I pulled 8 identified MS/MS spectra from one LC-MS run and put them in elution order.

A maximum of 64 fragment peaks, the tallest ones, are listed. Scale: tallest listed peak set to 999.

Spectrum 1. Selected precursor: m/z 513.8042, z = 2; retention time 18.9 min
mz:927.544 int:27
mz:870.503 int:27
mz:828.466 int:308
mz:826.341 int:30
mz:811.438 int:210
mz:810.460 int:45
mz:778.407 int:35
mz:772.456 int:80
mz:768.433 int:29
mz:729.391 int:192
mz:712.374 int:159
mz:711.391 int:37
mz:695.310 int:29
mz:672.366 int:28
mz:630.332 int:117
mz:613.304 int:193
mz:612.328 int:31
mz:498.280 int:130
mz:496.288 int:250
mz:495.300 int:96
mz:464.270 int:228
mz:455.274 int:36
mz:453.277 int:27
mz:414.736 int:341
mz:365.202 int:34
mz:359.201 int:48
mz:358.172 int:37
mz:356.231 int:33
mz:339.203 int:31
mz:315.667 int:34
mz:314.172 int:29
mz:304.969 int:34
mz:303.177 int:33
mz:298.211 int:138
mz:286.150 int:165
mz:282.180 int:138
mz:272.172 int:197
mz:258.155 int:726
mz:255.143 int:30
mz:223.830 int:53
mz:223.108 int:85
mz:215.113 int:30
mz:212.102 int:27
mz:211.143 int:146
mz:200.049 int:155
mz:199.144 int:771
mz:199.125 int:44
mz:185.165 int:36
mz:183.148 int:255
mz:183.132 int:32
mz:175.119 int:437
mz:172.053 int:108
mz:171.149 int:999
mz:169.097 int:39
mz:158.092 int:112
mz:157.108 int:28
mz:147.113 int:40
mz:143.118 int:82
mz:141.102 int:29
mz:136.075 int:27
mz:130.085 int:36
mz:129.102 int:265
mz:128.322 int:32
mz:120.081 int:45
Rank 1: VVVVDSRPR [near certain]
Modified residues: none | Mass error: -4.2 ppm | Bonds covered: 7 of 8 | Protein: Translation initiation factor eIF2B subunit delta (Eif2b4, Q61749)
Fragment annotation: a2 171.149; b2 199.144; y4^2+ 258.155; y1 175.119; y7^2+ 414.736; y7 828.466; y8^2+ 464.270; y7-17 811.438; y2 272.172; y5-17 613.304; y6 729.391; y6-17 712.374; b3 298.211; y4-17 498.280; y5 630.332; y1-17 158.092; y7-18 810.460; y6-18 711.391; y8-18^2+ 455.274; y6^2+ 365.202; y5^2+ 315.667; y5-18 612.328; y2-17 255.143; internal-VVD 314.172; y1-18 157.108; y8 927.544

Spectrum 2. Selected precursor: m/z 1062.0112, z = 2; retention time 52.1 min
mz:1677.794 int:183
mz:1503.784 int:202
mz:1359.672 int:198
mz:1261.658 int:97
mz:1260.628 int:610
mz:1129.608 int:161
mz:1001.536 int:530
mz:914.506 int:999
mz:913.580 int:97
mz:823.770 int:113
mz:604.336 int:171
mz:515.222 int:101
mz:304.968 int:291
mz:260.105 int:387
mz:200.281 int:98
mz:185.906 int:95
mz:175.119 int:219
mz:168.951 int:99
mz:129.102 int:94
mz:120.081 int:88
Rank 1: SVMQSSGSVMQSPGGVTQSLR [very likely]
Modified residues: none | Mass error: -3.2 ppm | Bonds covered: 8 of 20 | Protein: SUMO-interacting motif-containing protein 1 (Simc1, E9Q6E9)
Fragment annotation: y9 914.506; y12 1260.628; y10 1001.536; internal-MQ 260.105; y1 175.119; y15 1503.784; y17 1677.794; y5 604.336; y11 1129.608; b5-18 515.222

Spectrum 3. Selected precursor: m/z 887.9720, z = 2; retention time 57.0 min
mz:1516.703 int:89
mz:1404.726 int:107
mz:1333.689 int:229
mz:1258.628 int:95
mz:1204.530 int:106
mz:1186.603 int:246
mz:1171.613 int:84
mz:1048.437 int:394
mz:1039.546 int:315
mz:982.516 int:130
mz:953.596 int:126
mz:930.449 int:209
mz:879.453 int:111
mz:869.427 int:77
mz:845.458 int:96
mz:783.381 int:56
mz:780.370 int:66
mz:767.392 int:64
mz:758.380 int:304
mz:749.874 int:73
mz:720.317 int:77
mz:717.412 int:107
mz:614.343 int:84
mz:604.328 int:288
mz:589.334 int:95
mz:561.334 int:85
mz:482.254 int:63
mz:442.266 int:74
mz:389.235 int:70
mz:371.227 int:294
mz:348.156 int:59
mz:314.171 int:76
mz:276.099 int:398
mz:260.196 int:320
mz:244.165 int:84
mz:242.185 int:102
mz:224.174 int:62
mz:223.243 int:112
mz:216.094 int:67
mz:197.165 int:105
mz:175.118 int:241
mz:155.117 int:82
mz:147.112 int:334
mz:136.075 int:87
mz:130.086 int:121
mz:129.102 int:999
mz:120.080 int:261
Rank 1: KLEAFFGHQLSQEIK [near certain]
Modified residues: none | Mass error: -6.7 ppm | Bonds covered: 12 of 14
Fragment annotation: y1-18 129.102; y1 147.112; y2 260.196; y9 1039.546; b13^2+ 758.380; b3 371.227; y5 604.328; F immonium 120.080; y10 1186.603; y11 1333.689; y8 982.516; y1-17 130.086; precursor-17^2+ 879.453; y6 717.412; y12 1404.726; b2 242.185; y7 845.458; b5 589.334; a5 561.334; b10 1171.613; internal-LEA 314.171; b4 442.266; b13-17^2+ 749.874; y3 389.235; y13^2+ 767.392; b2-18 224.174; internal-EAF 348.156

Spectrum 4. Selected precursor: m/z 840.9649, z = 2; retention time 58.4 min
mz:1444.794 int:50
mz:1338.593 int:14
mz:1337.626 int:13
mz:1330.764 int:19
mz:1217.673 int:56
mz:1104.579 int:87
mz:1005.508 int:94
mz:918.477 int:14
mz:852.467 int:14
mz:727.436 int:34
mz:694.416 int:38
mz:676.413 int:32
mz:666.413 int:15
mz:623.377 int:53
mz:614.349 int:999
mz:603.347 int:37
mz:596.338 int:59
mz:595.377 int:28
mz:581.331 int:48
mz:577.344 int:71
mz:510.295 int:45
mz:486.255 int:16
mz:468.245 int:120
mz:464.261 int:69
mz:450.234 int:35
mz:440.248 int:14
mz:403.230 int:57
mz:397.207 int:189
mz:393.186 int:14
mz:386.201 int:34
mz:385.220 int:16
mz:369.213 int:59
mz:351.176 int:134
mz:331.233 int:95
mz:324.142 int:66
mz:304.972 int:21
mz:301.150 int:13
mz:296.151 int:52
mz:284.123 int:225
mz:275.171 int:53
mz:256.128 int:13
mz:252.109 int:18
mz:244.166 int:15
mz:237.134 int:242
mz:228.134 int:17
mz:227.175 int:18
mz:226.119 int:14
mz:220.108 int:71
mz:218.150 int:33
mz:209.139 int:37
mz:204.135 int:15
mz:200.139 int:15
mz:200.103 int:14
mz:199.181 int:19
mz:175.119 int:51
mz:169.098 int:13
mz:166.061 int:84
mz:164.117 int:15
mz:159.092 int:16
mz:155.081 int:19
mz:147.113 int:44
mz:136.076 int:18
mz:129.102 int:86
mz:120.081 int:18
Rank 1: VHNLLVSSLDTVQAGK [near certain]
Modified residues: none | Mass error: -3.2 ppm | Bonds covered: 11 of 15 | Protein: HEAT repeat-containing protein 5B (Heatr5b, Q8C547)
Fragment annotation: b2 237.134; b3 351.176; y10 1005.508; y11 1104.579; y1-18 129.102; b5 577.344; b4 464.261; y4 403.230; y12 1217.673; y3 275.171; y14 1444.794; y1 147.113; y6 603.347; a2 209.139; y4-17 386.201; b6 676.413; y13 1330.764; y4-18 385.220; y2 204.135; y9 918.477

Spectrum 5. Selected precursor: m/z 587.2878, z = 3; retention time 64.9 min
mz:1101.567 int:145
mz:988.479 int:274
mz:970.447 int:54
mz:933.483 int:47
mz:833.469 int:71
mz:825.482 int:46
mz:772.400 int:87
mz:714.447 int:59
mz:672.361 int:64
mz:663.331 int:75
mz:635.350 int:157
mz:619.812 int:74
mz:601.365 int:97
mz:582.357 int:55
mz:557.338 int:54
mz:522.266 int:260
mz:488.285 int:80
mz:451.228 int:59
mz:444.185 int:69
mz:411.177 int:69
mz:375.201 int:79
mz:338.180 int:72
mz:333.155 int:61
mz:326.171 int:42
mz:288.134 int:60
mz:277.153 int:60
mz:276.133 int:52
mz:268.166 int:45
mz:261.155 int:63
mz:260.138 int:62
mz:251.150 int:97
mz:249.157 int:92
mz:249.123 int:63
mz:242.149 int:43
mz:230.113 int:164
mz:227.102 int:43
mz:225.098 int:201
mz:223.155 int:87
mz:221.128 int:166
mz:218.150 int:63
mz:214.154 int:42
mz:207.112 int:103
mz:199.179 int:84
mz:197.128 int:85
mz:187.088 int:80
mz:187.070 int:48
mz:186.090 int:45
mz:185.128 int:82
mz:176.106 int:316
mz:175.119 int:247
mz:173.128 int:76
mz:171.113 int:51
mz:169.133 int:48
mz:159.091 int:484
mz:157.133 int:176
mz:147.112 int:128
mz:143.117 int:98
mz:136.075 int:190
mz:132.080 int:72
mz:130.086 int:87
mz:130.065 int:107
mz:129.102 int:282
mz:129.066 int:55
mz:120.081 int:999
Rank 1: FTWSHLSEHLAFER [near certain]
Modified residues: none | Mass error: -3.5 ppm | Bonds covered: 8 of 13 | Protein: Activator of basal transcription 1 (Abt1, Q9QYL7)
Fragment annotation: F immonium 120.081; W immonium 159.091; y8 988.479; y4 522.266; y1 175.119; internal-SH 225.098; internal-LA-28 157.133; a2 221.128; y5 635.350; y9 1101.567; internal-HL 251.150; internal-HL-28 223.155; internal-LA 185.128; y11^2+ 663.331; internal-SHL 338.180; internal-WSH 411.177; b2 249.123; internal-TW-28 260.138; internal-TW 288.134; y3 451.228; b8-18 970.447

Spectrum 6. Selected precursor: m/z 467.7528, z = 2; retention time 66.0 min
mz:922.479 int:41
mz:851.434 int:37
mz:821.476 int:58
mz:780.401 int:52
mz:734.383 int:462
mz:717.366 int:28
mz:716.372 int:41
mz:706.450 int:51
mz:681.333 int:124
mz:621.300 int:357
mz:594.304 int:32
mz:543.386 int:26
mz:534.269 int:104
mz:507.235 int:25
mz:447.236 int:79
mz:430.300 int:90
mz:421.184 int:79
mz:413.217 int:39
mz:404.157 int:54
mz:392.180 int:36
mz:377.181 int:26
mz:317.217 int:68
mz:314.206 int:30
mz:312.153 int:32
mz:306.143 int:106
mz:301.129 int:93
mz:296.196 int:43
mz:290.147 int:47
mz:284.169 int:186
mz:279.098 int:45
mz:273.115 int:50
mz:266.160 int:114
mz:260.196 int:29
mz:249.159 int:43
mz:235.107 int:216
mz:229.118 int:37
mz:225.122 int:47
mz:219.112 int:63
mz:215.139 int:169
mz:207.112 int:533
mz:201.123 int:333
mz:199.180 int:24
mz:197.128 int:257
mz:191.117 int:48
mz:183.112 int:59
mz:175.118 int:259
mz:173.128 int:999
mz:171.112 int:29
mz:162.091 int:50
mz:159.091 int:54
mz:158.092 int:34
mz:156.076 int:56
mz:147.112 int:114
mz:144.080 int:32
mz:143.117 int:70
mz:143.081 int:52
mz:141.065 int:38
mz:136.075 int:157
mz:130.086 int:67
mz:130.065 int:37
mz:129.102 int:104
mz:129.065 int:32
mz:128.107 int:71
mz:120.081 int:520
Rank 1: SILSLMDR [near certain]
Modified residues: none | Mass error: -4.6 ppm | Bonds covered: 6 of 7 | Protein: Protein FAM118A (Fam118a, Q91YN1)
Fragment annotation: a2 173.128; y6 734.383; y5 621.300; b2 201.123; y1 175.118; y4 534.269; y3 421.184; b2-18 183.112; y3-17 404.157; y2-17 273.115; y2 290.147; b3-18 296.196; y6-18 716.372; y1-17 158.092; b3 314.206
Probably co-isolated: LDYILGLK, charge 2, m/z 467.78; its peaks: y1 147.112; b2 229.118; y2 260.196; y3 317.217; b3 392.180; y4 430.300; y5 543.386; y6 706.450; y7 821.476

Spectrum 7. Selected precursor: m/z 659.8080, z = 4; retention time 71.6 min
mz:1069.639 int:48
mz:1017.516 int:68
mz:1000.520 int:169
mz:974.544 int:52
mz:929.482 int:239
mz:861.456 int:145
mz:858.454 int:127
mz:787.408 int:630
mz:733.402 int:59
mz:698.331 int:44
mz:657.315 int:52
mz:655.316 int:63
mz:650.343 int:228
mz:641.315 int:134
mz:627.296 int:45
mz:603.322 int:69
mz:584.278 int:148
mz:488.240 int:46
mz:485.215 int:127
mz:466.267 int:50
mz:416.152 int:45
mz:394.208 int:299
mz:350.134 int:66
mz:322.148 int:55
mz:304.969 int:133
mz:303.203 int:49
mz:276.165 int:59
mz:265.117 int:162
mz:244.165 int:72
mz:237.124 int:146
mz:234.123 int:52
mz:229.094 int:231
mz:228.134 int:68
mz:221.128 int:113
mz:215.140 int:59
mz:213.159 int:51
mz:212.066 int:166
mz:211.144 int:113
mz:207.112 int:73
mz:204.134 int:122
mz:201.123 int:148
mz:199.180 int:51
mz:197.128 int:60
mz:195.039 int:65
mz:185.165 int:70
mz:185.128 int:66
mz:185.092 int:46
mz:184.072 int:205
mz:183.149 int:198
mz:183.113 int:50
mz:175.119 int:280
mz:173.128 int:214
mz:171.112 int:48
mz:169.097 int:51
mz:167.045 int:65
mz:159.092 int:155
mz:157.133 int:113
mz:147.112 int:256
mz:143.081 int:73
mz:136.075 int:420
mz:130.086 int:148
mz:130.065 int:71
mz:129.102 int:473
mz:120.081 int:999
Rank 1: NNFTDLHNMSFDSLAAAPSHYVGK [very likely]
Modified residues: none | Mass error: -3.7 ppm | Bonds covered: 11 of 23 | Protein: Zinc finger matrin-type protein 1 (Zmat1, Q3V0C1)
Fragment annotation: F immonium 120.081; y7 787.408; y1-18 129.102; Y immonium 136.075; y7^2+ 394.208; y1 147.112; y9 929.482; b2 229.094; internal-SL-28 173.128; y10 1000.520; b2-17 212.066; internal-SL 201.123; y1-17 130.086; internal-PSHYV 584.278; y8 858.454; internal-PSHY 485.215; y2 204.134; internal-LA-28 157.133; internal-AA 143.081; y5 603.322; internal-LA 185.128; internal-SFD 350.134; precursor-18^4+ 655.316; internal-PSH 322.148; internal-AP 169.097; y4 466.267; internal-SL-18 183.113; y3 303.203; internal-PS 185.092; y14^3+ 488.240

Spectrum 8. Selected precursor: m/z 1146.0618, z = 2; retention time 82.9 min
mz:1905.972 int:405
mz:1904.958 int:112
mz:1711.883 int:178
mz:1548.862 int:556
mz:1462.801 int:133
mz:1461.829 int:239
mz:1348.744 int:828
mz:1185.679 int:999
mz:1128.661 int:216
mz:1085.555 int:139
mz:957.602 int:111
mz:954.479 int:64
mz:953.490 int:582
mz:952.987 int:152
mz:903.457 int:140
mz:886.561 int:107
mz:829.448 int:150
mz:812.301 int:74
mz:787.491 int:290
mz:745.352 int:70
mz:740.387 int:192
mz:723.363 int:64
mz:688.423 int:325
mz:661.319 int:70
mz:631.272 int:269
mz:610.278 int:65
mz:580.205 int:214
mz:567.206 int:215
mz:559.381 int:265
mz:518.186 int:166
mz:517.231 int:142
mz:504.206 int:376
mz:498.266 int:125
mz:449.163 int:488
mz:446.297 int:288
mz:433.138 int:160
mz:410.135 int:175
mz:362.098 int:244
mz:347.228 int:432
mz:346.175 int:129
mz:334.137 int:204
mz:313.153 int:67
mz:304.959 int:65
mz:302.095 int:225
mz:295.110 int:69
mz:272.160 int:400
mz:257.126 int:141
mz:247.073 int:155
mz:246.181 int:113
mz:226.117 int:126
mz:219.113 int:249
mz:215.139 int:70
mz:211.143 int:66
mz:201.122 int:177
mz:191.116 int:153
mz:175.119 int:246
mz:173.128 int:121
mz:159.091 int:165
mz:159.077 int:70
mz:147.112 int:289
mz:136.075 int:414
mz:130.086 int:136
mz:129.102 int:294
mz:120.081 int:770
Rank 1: FADDMYSLYGGNAVVELVTVK [near certain]
Modified residues: none | Mass error: -4.4 ppm | Bonds covered: 18 of 20 | Protein: Renin receptor (Atp6ap2, Q9CYN9)
Fragment annotation: y12 1185.679; y13 1348.744; F immonium 120.081; y15 1548.862; b4 449.163; y3 347.228; Y immonium 136.075; y6 688.423; y1-18 129.102; y7 787.491; y1 147.112; y4 446.297; y5 559.381; b2 219.113; internal-DDM 362.098; y14 1461.829; internal-ADD 302.095; y11 1128.661; b5 580.205; b3 334.137; internal-SL 201.122; internal-DMY 410.135; internal-ADDM 433.138; internal-DM 247.073; a2 191.116; y1-17 130.086; internal-SL-28 173.128; y2 246.181; y9 957.602; y8 886.561; internal-MY 295.110

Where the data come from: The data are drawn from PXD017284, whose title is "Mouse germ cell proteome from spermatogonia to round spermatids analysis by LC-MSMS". Material from Mus musculus was analysed. Recorded for this sample: material: male germ cells; fraction: fraction 4. Proteins were digested with trypsin. Recorded with HCD fragmentation (instrument: Q Exactive HF).